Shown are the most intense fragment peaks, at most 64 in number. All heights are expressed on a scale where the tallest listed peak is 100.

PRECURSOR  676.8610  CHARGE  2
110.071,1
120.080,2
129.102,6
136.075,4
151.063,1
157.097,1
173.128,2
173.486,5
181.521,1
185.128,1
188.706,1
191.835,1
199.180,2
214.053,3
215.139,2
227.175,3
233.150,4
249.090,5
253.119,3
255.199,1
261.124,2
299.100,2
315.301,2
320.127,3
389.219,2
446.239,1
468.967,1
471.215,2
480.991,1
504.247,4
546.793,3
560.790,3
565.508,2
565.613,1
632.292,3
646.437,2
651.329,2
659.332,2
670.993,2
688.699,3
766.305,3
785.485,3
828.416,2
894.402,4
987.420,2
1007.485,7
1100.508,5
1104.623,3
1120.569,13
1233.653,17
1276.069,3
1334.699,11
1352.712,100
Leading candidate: TM[Oxidation]AEGPYKIILT (prob. 99%)
PTMs: oxidation on M2 | Calculated monoisotopic mass: 1351.7057 Da | Precursor mass error: +1.3 ppm | Matched intensity: 66% | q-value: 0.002 | From protein: Neutral alpha-glucosidase AB (GANAB, Q14697) | Observed mass: 1351.707 Da | Order not shown by the fragments: T1-M2, E4-Y7
Marked peaks:
233.150 y2+
1104.623 y10+
249.090 b2+
320.127 b3+
766.305 b7+
894.402 b8+
1007.485 b9+
504.247 b9++
1120.569 b10+
560.790 b10++
1233.653 b11+
215.139 y2-H2O+
1352.712 prec+
389.219 internal-PYK
446.239 internal-GPYK
136.075 immonium Y

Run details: Sample source (organism): Homo sapiens. Experimental condition: run type: fraction series; strain: SK-N-MC expressing HLA-A*02:01; material: cells; health: Ewing sarcoma; treatment: untreated; extract: HLA class I peptides (bb7.2 immunoprecipitation); fraction: 4. These peptides were analyzed without prior protease digestion. The spectra were recorded on Orbitrap Fusion.